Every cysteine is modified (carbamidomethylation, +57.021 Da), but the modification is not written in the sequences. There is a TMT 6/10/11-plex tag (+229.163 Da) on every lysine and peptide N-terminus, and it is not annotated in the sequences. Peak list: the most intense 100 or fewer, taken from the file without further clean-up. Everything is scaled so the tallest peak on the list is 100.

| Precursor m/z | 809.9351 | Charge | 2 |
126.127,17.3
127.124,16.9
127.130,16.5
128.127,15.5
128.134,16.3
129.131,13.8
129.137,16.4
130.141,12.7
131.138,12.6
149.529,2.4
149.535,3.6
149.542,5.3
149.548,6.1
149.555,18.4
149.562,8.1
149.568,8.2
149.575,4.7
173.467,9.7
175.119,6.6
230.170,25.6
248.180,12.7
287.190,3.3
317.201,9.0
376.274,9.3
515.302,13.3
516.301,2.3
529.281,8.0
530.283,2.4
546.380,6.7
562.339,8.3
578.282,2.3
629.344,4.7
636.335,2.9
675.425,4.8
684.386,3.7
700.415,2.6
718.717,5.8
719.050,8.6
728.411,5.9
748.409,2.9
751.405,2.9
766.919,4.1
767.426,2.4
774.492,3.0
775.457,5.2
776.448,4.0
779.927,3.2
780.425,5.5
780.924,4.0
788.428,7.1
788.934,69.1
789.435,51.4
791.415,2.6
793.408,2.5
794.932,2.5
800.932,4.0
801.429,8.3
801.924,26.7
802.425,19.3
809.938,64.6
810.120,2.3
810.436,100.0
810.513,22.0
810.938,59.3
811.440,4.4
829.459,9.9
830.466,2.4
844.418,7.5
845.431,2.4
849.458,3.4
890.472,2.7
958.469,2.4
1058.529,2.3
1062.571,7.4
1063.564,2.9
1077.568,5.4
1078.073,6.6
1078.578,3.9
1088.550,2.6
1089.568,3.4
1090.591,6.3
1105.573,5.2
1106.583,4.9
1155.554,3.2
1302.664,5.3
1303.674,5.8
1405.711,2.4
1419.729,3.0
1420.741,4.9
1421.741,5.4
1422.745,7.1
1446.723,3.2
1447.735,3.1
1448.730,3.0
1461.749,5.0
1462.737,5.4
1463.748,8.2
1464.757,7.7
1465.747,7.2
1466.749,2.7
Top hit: SPDSLDNVGEK (confidence 0.99)
Mods: only the fixed ones | Precursor mass error: -3.7 ppm | Matched intensity: 48% | Bonds covered: 7 of 10 | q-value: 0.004 | Source protein: GTP-binding protein rho1-like protein (CTHT_0013650, G0S1H8) | Protein positions: 89-99 | Protein's organism: Chaetomium thermophilum | Measured neutral mass: 1617.856 Da
Assignments: 126.127 -> tag reporter, 127.124 -> tag reporter, 127.130 -> tag reporter, 128.127 -> tag reporter, 128.134 -> tag reporter, 129.131 -> tag reporter, 129.137 -> tag reporter, 130.141 -> tag reporter, 131.138 -> tag reporter, 230.170 -> cleaved tag, 317.201 -> b(1), 376.274 -> y(1), 529.281 -> b(3), 530.283 -> b(3) M+1, 562.339 -> y(3), 775.457 -> y(5), 800.932 -> precursor-18^2, 801.429 -> precursor-17^2, 809.938 -> precursor^2, 810.436 -> precursor^2 M+1, 810.938 -> precursor^2 M+2, 811.440 -> precursor^2 M+3, 844.418 -> b(6), 890.472 -> y(6), 958.469 -> b(7), 1090.591 -> y(8), 1302.664 -> y(10), 1303.674 -> y(10) M+1

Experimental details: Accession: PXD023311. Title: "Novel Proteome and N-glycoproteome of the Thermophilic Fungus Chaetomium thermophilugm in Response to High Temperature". Taxonomy: Thermochaetoides thermophila. Recorded for this sample: strain: CGMCC 3.17990; material: mycelium; medium: CCM medium; time: 3 days growth; temperature: 30, 50 and 55 °C mixed in one TMT set; fraction: 5. The protein sample was treated with trypsin for digestion. Spectra were recorded on Q Exactive Plus using HCD fragmentation.